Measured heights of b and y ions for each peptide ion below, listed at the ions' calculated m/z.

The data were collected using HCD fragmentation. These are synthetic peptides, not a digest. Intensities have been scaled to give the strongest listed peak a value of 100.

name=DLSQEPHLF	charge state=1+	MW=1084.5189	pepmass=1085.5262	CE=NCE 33
> 229.118(11) (b2)
> 279.170(3) (y2)
> 316.150(5) (b3)
> 416.229(34) (y3)
> 444.209(6) (b4)
> 513.282(100) (y4)
> 573.251(20) (b5)
> 642.325(5) (y5)
> 670.304(4) (b6)
> 770.383(3) (y6)
> 807.363(41) (b7)
> 857.415(6) (y7)
> 920.447(19) (b8)
> 970.499(4) (y8)

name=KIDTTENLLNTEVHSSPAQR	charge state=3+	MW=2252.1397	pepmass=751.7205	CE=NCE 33
> 175.119(32) (y1)
> 391.699(43) (y7++)
> 441.233(12) (y8++)
> 458.261(12) (b4)
> 471.267(50) (y4)
> 556.278(4) (y10++)
> 558.299(39) (y5)
> 559.309(12) (b5)
> 613.300(18) (y11++)
> 645.331(100) (y6)
> 669.842(23) (y12++)
> 688.351(9) (b6)
> 726.384(17) (y13++)
> 782.390(92) (y7)
> 783.405(46) (y14++)
> 802.394(9) (b7)
> 847.926(14) (y15++)
> 848.431(14) (b15++)
> 881.459(39) (y8)
> 898.450(23) (y16++)
> 915.478(14) (b8)
> 1010.501(26) (y9)
> 1028.562(8) (b9)
> 1111.549(30) (y10)
> 1225.592(48) (y11)
> 1338.676(31) (y12)

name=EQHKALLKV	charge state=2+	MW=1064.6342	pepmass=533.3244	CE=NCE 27
> 246.181(51) (y2)
> 258.108(14) (b2)
> 359.265(14) (y3)
> 395.167(16) (b3)
> 404.774(29) (y7++)
> 474.785(100) (b8++)
> 543.386(20) (y5)
> 707.383(19) (b6)
> 808.540(42) (y7)
> 820.468(38) (b7)